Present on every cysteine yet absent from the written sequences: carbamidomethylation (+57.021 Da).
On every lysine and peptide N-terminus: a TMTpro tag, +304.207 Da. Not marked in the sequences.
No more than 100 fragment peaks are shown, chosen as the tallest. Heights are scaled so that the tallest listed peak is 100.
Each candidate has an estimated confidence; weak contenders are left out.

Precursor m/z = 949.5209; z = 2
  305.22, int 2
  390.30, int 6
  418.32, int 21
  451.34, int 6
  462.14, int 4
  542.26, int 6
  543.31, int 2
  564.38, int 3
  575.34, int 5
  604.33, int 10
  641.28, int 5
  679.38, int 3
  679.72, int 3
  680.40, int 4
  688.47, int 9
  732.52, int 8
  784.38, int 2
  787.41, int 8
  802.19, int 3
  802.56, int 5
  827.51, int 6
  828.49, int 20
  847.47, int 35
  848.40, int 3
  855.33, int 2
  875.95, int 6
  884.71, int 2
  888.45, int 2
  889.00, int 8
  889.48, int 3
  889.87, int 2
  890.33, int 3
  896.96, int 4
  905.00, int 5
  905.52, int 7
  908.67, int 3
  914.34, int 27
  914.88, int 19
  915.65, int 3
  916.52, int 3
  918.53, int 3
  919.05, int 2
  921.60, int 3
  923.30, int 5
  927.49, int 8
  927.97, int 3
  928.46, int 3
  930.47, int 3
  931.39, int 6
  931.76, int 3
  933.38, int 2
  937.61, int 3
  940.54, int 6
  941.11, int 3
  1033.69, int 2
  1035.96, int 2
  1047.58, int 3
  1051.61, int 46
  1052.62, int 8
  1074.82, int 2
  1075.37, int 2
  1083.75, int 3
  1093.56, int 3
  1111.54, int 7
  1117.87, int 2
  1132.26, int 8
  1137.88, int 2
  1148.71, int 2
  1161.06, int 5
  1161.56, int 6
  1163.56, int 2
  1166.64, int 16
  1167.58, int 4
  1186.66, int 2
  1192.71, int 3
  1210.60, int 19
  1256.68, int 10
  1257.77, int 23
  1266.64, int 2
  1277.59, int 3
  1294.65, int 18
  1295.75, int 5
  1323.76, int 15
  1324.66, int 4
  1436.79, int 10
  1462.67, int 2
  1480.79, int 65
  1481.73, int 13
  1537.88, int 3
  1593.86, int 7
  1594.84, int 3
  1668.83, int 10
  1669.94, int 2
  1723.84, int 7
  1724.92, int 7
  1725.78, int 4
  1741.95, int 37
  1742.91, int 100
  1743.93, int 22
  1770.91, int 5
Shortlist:
1) LWQDTYVLLTGER (prob. 99%)
Calculated monoisotopic mass: 1897.0270 Da
Precursor error: +0.1 ppm
Matched intensity: 42%
Protein match: Monooxygenase (KY5_6676, A0A291QJQ1)
Protein positions: 450-462
Organism: Streptomyces formicae
Residues the ladder does not order: T5-Y6, G11-R13
Peaks accounted for:
462.14,y(4)
575.34,y(5) +L
688.47,y(6) +L
787.41,y(7) +V
1051.61,y(9) +TY
1166.64,y(10) +D
1294.65,y(11) +Q
1480.79,y(12) +W
418.32,b(1) +L
604.33,b(2) +W
732.52,b(3) +Q
847.47,b(4) +D
1111.54,b(6) +TY
1210.60,b(7) +V
1323.76,b(8) +L
1436.79,b(9) +L
1537.88,b(10) +T
1148.71,y(10)-H2O
1277.59,y(11)-NH3
1462.67,y(12)-H2O
930.47,b(5)-H2O
1093.56,b(6)-H2O
1192.71,b(7)-H2O
390.30,a(1)
940.54,parent-H2O++
848.40,b(4) isotope
1052.62,y(9) isotope
1167.58,y(10) isotope
1324.66,b(8) isotope
1481.73,y(12) isotope

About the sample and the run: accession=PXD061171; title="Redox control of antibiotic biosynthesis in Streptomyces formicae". This sample is of Streptomyces formicae origin. Conditions of this sample: material: whole-cell biomass; medium: SFM agar; time: 5 days growth. Proteolysis: trypsin. Instrument: Orbitrap Eclipse, CID. Low-resolution MS/MS; allow 0.5 m/z on fragment masses.